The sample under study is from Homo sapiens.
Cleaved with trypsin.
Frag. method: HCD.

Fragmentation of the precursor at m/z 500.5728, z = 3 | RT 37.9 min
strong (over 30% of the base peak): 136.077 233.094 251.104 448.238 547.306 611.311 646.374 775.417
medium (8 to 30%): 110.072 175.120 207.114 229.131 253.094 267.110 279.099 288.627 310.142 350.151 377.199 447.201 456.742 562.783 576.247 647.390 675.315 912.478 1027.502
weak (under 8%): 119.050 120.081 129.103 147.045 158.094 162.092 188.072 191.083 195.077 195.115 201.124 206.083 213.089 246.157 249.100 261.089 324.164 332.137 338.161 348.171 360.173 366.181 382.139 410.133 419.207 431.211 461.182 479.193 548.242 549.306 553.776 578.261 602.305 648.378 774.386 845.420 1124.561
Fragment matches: y1 +R 175.120; y2 +A 246.157; y3 +M 377.199; y4 +A 448.238; y5 +V 547.306; y6 +V 646.374; y7 +E 775.417; y8 +H 912.478; y8++ 456.742; y9 +D 1027.502; y10 +P 1124.561; y10++ 562.783; y11++ +P 611.311; b2 +YN[Deamidated] 279.099; y1-NH3 158.094; y2-NH3 229.131; y3-NH3 360.173; y4-NH3 431.211; y10-H2O++ 553.776; y11-H2O++ 602.305; b2-H2O 261.089; a2 251.104; int. PP 195.115; int. N[Deamidated]P 213.089; int. HE-H2O 249.100; int. DH 253.094; int. HE 267.110; int. N[Deamidated]PP 310.142; int. HEV-H2O 348.171; int. PDH 350.151; int. HEV 366.181; int. DHE 382.139; int. PPDH 447.201; int. PDHE 479.193; int. PPDHE 576.247; int. PDHEV 578.261; int. PPDHEV 675.315; imm H 110.072; imm Y 136.077
Proposed sequence: YN[Deamidated]PPDHEVVAMAR
Estimated confidence: high, 99%
PTMs: deamidation on N2
Precursor mass error: +6.1 ppm
Backbone bonds with an ion: 11 of 12